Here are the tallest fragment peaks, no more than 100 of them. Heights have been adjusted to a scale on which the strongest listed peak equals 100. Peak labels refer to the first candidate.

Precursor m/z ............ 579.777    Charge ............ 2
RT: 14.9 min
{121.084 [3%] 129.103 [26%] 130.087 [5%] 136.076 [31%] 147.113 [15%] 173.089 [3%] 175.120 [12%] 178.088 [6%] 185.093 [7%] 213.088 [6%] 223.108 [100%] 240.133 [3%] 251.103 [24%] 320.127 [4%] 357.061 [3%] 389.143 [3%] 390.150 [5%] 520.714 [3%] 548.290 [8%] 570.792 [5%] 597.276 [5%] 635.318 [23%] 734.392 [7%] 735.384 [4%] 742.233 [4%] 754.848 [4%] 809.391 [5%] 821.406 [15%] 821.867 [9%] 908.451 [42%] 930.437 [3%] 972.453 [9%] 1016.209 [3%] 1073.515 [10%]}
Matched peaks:
147.11	y1
548.29	y4
635.32	y5
734.39	y6
908.45	y8
251.10	b2
129.10	y1-H2O
130.09	y1-NH3
320.13	b3-H2O
223.11	a2
136.08	imm. Y
Best hit: SYSSVSC(pam)QVK (99%)
Mods: propionamide on C7 | Molecular formula: C48H79N13O18S | Theoretical neutral mass: 1157.5387 Da | Explained intensity: 68% | Bond coverage: 5 of 9 | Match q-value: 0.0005 | Measured neutral mass: 1157.539 Da | Order taken from the database: S1-Y2, C7-V9

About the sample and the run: Digestion: trypsin. The peptide ions were fragmented by HCD; the mass spectrometer was Orbitrap Exploris 240.